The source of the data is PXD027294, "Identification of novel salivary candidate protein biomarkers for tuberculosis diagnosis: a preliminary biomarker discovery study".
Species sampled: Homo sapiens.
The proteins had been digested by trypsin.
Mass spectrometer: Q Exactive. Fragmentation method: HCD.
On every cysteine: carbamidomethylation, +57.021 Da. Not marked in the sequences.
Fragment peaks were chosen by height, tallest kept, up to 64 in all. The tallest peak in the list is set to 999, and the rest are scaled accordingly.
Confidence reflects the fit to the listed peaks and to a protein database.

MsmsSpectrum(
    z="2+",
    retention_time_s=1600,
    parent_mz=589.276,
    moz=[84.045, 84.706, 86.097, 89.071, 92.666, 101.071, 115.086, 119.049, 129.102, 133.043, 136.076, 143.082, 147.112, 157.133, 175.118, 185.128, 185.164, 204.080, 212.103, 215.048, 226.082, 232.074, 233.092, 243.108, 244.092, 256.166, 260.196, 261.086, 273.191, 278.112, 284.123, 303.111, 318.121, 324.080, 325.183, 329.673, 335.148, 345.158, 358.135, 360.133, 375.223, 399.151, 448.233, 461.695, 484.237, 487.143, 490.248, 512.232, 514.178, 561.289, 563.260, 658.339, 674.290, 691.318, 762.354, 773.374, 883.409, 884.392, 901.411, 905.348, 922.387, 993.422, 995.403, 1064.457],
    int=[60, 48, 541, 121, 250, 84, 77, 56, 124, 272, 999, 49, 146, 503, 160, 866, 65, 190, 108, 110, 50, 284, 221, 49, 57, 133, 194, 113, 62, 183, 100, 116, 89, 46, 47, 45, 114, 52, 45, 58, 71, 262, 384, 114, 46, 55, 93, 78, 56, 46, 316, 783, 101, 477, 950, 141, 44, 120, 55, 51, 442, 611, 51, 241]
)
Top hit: LAACAQDLCR [0.99]
Chemical formula: C46H80N16O16S2
Theoretical neutral mass: 1176.5380 Da
Intensity explained: 58%
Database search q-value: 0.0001
From protein: Mucin-5B (MUC5B, Q9HC84)
Residues: 284-293
Species: Homo sapiens
Observed mass: 1176.537 Da
Order not shown by the fragments: none
Peak labels: 175.118 y1 | 335.148 y2 | 448.233 y3 | 563.260 y4 | 691.318 y5 | 762.354 y6 | 922.387 y7 | 461.695 y7^2 | 993.422 y8 | 1064.457 y9 | 185.128 b2 | 256.166 b3 | 318.121 y2-NH3 | 674.290 y5-NH3 | 157.133 a2 | 115.086 int(AA-CO) | 143.082 int(AA) | 204.080 int(AC-CO) | 232.074 int(AC) | 244.092 int(QD) | 303.111 int(AAC) | 360.133 int(CAQ) | 84.045 imm Q-NH3 | 86.097 imm L/I | 101.071 imm Q | 133.043 imm C(cam)